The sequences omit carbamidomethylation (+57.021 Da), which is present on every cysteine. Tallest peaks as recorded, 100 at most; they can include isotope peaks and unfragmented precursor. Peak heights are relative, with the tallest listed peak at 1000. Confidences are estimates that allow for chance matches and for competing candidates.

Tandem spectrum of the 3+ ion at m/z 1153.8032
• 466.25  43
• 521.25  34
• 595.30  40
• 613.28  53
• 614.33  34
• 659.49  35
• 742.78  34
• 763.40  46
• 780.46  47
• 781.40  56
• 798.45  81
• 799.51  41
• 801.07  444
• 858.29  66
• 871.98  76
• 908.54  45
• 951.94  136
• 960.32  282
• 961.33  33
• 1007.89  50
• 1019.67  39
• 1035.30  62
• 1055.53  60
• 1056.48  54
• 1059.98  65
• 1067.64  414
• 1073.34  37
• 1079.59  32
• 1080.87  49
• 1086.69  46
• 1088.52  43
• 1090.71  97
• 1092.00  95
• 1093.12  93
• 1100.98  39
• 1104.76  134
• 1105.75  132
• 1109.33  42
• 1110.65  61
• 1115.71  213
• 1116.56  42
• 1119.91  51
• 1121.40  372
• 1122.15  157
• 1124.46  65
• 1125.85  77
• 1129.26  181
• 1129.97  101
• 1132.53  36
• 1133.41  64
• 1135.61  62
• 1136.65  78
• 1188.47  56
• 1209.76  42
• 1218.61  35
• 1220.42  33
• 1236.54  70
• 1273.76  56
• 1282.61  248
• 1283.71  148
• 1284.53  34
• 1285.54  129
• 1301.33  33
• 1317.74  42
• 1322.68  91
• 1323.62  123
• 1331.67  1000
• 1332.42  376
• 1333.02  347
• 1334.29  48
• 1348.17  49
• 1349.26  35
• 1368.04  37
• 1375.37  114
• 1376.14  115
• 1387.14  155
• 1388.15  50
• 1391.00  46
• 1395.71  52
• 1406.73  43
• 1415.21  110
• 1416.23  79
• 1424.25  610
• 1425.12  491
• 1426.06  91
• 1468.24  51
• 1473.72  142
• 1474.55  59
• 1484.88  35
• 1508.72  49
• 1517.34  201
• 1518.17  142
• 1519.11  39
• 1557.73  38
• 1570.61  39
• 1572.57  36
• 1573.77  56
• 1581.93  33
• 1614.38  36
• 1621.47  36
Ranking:
1) IALESVGQPEEQM(ox)ESGNCS(ph)GGDDDWTHLSSK (more likely than not, 80%)
2) IALESVGQPEEQM(ox)ES(ph)GNCSGGDDDWTHLSSK (less likely, 5%)
3) IALESVGQPEEQM(ox)ESGNCSGGDDDWTHLSS(ph)K (less likely, 5%)
Localization is not certain.
Source protein: Sequestosome-1 (Sqstm1, Q64337)
Location: 316-346
Fragment assignments for the first candidate: 595.30 (b(6)-H2O), 613.28 (b(6)), 781.40 (b(8)-NH3), 798.45 (b(8)), 799.51 (b(8) 13C), 951.94 (y(17)++), 1088.52 (y(9)), 1121.40 (precursor-H3PO4+++), 1129.26 (b(21)++), 1135.61 (b(11)-H2O), 1218.61 (y(21)++), 1282.61 (y(23)-H3PO4++), 1322.68 (y(23)-H2O++), 1331.67 (y(23)++), 1375.37 (y(25)-H3PO4++), 1395.71 (y(24)++), 1415.21 (y(25)-H2O++), 1424.25 (y(25)++), 1468.24 (y(27)-H3PO4++), 1473.72 (y(26)++), 1517.34 (y(27)++), 1557.73 (b(14))

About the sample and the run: Sample origin: Mus musculus. The sample: material: hippocampus; time: 9 months of age; extract: TiO2-enriched phosphopeptides. Proteolysis: trypsin. Fragmentation: CID; instrument: LTQ Orbitrap Elite. Fragment m/z values are accurate only to about 0.5.